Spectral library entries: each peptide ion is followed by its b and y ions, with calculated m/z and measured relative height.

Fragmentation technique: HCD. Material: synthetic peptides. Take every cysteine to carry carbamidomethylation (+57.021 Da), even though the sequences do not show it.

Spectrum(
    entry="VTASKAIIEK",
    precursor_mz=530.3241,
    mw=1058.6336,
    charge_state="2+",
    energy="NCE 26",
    msms=[(147.113, 0.222, "y1"), (201.123, 0.333, "b2"), (276.155, 0.111, "y2"), (430.266, 0.556, "y8++"), (480.790, 1.000, "y9++"), (573.361, 0.222, "y5"), (784.493, 0.111, "b8"), (788.488, 0.333, "y7"), (859.525, 0.778, "y8"), (913.535, 0.111, "b9"), (960.572, 0.222, "y9")]
)

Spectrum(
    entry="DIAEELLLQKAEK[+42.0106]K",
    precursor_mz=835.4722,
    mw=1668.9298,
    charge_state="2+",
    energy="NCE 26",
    msms=[(147.113, 0.230, "y1"), (229.118, 0.380, "b2"), (300.155, 0.320, "b3"), (317.218, 0.610, "y2"), (429.198, 0.250, "b4"), (446.261, 0.180, "y3"), (500.314, 0.020, "y8++"), (517.298, 0.370, "y4"), (556.856, 0.100, "y9++"), (558.241, 0.490, "b5"), (621.377, 0.190, "y10++"), (645.393, 0.410, "y5"), (671.325, 0.710, "b6"), (685.898, 0.370, "y11++"), (721.417, 0.870, "y12++"), (773.452, 0.560, "y6"), (777.959, 0.280, "y13++"), (784.409, 0.550, "b7"), (886.536, 1.000, "y7"), (897.493, 0.240, "b8"), (999.620, 0.790, "y8"), (1025.551, 0.070, "b9"), (1112.704, 0.440, "y9"), (1224.683, 0.180, "b11"), (1241.746, 0.300, "y10"), (1353.726, 0.340, "b12"), (1370.789, 0.320, "y11"), (1441.826, 0.130, "y12"), (1523.832, 0.110, "b13")]
)

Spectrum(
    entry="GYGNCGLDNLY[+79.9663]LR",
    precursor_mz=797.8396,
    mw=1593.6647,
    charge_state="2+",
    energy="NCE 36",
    msms=[(175.119, 0.450, "y1"), (221.092, 0.340, "b2"), (278.114, 0.110, "b3"), (288.203, 0.310, "y2"), (392.156, 0.090, "b4"), (531.233, 0.470, "y3"), (552.187, 0.060, "b5"), (602.265, 0.030, "y9++"), (644.317, 0.340, "y4"), (758.360, 0.940, "y5"), (873.387, 1.000, "y6"), (986.471, 0.320, "y7"), (1043.492, 0.940, "y8"), (1203.523, 0.130, "y9"), (1374.587, 0.100, "y11")]
)

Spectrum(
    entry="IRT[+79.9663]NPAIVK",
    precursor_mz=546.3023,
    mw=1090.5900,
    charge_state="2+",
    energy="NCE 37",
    msms=[(147.113, 0.900, "y1"), (246.181, 0.740, "y2"), (270.192, 0.100, "b2"), (283.128, 0.060, "b4++"), (331.655, 0.280, "b5++"), (359.265, 0.090, "y3"), (367.173, 0.220, "b6++"), (451.206, 0.130, "b3"), (527.355, 0.100, "y5"), (565.249, 0.600, "b4"), (641.398, 0.060, "y6"), (662.302, 0.030, "b5"), (733.339, 1.000, "b6"), (846.423, 0.810, "b7"), (945.492, 0.160, "b8")]
)

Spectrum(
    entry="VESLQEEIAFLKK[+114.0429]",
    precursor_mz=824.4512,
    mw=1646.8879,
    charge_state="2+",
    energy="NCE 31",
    msms=[(229.118, 0.650, "b2"), (261.156, 0.470, "y1"), (316.150, 0.620, "b3"), (389.251, 1.000, "y2"), (429.234, 0.090, "b4"), (502.335, 0.520, "y3"), (557.293, 0.100, "b5"), (610.338, 0.040, "y9++"), (649.403, 0.580, "y4"), (666.880, 0.030, "y10++"), (686.336, 0.110, "b6"), (710.396, 0.060, "y11++"), (720.440, 0.880, "y5"), (774.917, 0.030, "y12++"), (815.378, 0.100, "b7"), (833.524, 0.440, "y6"), (928.462, 0.030, "b8"), (962.567, 0.440, "y7"), (999.499, 0.050, "b9"), (1091.609, 0.570, "y8"), (1146.568, 0.020, "b10"), (1219.668, 0.300, "y9"), (1332.752, 0.070, "y10"), (1419.784, 0.160, "y11")]
)

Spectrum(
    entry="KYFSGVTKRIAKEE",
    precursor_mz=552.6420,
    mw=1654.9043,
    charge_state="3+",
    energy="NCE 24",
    msms=[(148.060, 0.177, "y1"), (292.166, 0.059, "b2"), (609.346, 0.177, "y11++"), (682.880, 0.647, "y12++"), (690.411, 0.118, "b12++"), (764.412, 1.000, "y13++")]
)

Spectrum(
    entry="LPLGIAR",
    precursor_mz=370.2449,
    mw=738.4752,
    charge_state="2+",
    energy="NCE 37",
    msms=[(175.119, 0.300, "y1"), (211.144, 0.170, "b2"), (246.156, 0.070, "y2"), (313.703, 0.070, "y6++"), (359.240, 0.040, "y3"), (416.262, 1.000, "y4"), (529.346, 0.980, "y5"), (626.398, 0.230, "y6")]
)

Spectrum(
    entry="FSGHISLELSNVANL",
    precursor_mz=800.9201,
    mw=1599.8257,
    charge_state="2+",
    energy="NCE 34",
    msms=[(132.102, 0.200, "y1"), (235.108, 0.030, "b2"), (246.145, 0.350, "y2"), (317.182, 0.090, "y3"), (429.188, 0.440, "b4"), (436.219, 0.140, "b8++"), (492.761, 0.200, "b9++"), (536.277, 0.170, "b10++"), (542.272, 0.520, "b5"), (593.299, 0.130, "b11++"), (629.304, 0.250, "b6"), (642.833, 0.220, "b12++"), (742.388, 0.290, "b7"), (871.431, 1.000, "b8"), (984.515, 0.460, "b9"), (1071.547, 0.260, "b10"), (1185.590, 0.530, "b11"), (1284.658, 0.170, "b12"), (1355.695, 0.120, "b13")]
)